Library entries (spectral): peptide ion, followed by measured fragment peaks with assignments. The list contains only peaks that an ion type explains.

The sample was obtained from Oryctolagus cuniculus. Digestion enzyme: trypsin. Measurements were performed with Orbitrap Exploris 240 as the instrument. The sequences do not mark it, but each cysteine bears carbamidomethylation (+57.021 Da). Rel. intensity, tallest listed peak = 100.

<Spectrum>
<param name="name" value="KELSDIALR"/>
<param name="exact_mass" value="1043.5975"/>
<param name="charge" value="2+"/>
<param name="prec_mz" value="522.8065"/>
<mz>112.087 158.093 175.119 240.134 359.241 472.325 587.353 674.385 787.469 898.503 916.513</mz>
<intensity>13 17 100 21 16 40 11 52 89 11 75</intensity>
<annotation>"Imm-R-NH3" "y1-NH3" "y1" "b2-H2O" "y3" "y4" "y5" "y6" "y7" "y8-H2O" "y8"</annotation>
</Spectrum>
Match probability: 99%

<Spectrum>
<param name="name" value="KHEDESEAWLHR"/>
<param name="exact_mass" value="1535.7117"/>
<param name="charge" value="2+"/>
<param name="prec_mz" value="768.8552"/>
<mz>110.071 175.120 266.161 682.376 695.815 704.816 759.856 760.353 898.448 1027.500 1142.522 1271.568 1408.629</mz>
<intensity>96 45 16 16 16 73 14 15 21 28 54 100 14</intensity>
<annotation>"Imm-H" "y1" "b2" "y5" "y11-H2O++" "y11++" "parent-H2O++" "parent-NH3++" "y7" "y8" "y9" "y10" "y11"</annotation>
</Spectrum>
Match probability: 90%

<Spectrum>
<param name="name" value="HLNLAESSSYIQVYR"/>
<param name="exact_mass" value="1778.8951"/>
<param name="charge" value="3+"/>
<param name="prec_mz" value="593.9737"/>
<mz>110.071 136.076 158.092 175.119 242.151 251.150 338.183 437.255 478.279 549.317 565.311 678.386 841.459 921.438 928.499</mz>
<intensity>61 100 11 51 15 19 11 15 26 28 45 43 18 13 17</intensity>
<annotation>"Imm-H" "Imm-Y" "y1-NH3" "y1" "internal IQ" "b2" "y2" "y3" "b4" "b5" "y4" "y5" "y6" "b9-H2O" "y7"</annotation>
</Spectrum>
Match probability: 99%